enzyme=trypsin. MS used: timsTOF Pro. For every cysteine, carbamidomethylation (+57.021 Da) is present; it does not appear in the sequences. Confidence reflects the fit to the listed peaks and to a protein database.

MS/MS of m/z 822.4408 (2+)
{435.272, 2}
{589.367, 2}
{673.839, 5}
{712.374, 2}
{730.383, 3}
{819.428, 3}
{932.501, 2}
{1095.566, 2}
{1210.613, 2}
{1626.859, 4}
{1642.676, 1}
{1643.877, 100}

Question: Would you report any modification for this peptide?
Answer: None.

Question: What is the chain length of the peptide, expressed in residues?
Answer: It contains 14 residues.

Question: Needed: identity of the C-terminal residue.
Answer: Arginine, written R.

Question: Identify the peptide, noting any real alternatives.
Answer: AILHNYIDDTITVR (prob. 0.99)

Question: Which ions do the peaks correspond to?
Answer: y5+ at 589.37, y7+ at 819.43, y8+ at 932.50, y9+ at 1095.57, y11++ at 673.84, y12++ at 730.38, b4+ at 435.27, b6+ at 712.37, p+ at 1643.88

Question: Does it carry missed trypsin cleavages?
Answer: Missed cleavages: none.